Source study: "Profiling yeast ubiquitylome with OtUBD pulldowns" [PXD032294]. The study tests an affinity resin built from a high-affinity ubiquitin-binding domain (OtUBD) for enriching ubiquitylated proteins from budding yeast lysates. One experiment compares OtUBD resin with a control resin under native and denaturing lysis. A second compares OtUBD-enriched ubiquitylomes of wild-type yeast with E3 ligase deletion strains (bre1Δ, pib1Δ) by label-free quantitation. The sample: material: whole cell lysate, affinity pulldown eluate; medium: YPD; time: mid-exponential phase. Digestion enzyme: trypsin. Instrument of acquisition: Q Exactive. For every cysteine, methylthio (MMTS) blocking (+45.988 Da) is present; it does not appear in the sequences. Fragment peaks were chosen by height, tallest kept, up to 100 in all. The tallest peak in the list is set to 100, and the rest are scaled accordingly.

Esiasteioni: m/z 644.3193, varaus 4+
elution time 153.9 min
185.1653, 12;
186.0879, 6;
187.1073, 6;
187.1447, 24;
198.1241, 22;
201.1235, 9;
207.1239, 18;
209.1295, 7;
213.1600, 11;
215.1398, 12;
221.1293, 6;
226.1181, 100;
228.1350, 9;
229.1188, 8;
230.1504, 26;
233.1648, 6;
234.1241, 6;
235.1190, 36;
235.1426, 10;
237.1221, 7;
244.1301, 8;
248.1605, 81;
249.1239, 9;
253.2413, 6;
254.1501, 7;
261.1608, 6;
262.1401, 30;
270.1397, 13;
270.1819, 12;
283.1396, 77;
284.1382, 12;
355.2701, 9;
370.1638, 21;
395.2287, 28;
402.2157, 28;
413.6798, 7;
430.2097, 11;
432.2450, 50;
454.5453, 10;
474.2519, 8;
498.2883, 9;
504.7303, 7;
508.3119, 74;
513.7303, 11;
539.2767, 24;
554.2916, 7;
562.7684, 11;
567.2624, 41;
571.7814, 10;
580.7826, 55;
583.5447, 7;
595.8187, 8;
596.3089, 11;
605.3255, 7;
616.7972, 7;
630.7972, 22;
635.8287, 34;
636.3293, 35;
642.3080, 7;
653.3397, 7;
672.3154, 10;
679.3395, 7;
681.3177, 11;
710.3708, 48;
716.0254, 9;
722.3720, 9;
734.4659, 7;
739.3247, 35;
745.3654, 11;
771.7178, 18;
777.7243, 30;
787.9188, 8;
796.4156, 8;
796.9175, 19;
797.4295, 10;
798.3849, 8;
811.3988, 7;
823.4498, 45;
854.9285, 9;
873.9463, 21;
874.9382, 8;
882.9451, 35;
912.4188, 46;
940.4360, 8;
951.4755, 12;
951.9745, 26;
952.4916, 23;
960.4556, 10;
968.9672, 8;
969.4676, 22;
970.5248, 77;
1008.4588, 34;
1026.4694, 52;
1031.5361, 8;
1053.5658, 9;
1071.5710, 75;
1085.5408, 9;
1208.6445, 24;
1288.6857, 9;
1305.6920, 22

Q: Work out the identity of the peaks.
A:
y2 248.1605
y3 395.2287
y4 508.3119
y6 710.3708
y7 823.4498
y8 970.5248
y9 1071.5710
y10 1208.6445
y11 1305.6920
y11^2 653.3397
y14^2 796.9175
y16^2 882.9451
y17^2 951.4755
y20^3 745.3654
y21^3 777.7243
y21^4 583.5447
b3 244.1301
y2-18 230.1504
y5-18 605.3255
y9-18 1053.5658
y10-18^2 595.8187
y10-17^2 596.3089
y14-18^2 787.9188
y16-18^2 873.9463
b3-18 226.1181
PAN internal 283.1396
PANF internal 430.2097
y17^2 13C 951.9745

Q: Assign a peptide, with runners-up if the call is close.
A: GSVPANFHGN(deam)SLSPHTFISDLFTK [strong, 95%]